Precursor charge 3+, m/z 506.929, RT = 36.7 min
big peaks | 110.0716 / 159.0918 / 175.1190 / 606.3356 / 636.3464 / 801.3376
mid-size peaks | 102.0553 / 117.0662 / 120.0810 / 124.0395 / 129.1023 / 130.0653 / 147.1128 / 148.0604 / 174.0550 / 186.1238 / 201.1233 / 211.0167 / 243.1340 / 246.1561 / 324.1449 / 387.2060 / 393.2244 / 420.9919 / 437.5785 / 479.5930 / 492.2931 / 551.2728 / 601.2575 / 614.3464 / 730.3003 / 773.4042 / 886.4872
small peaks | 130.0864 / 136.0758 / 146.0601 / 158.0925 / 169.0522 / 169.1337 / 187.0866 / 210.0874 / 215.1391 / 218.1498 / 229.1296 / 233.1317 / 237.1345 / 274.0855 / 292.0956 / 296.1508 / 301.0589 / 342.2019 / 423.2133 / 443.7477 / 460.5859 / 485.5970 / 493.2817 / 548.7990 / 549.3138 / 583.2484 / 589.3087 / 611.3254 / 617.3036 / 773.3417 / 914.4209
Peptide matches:
1. GSM[Oxidation]IEVLHSNFIR - confident
PTMs: oxidation on M3 | Chemical formula: C66H107N19O20S | Calculated monoisotopic mass: 1517.7660 Da | Bonds covered: 7 of 12 | From protein: Oligopeptide transport system permease protein OppB (oppB, P0AFH4) | Species: Escherichia coli | Precursor neutral mass: 1517.765 Da
Assigned peaks: 102.06: immonium E | 110.07: immonium H | 117.07: a2 | 120.08: immonium F | 158.09: y1-NH3 | 175.12: y1 | 274.09: b3-H2O | 292.10: b3 | 342.20: IEV internal | 387.21: y6^2 | 443.75: y7^2 | 485.60: parent-CH4SO^3 | 493.28: y8^2 | 548.80: y9-H2O^2 | 549.31: y4 | 614.35: y10^2 | 636.35: y5 | 773.40: y6 | 886.49: y7

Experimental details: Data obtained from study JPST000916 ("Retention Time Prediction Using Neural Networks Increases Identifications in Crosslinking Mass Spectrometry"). The analysed material came from Escherichia coli. Recorded for this sample: strain: K-12 BW25113; material: cell lysate (soluble high molecular weight proteome); treatment: crosslinked with disuccinimidyl suberate; extract: SEC fractions pooled, SCX and hSAX fractionation; fraction: SCX 18, hSAX 10. Digestion was done with trypsin. The instrument used was Q Exactive.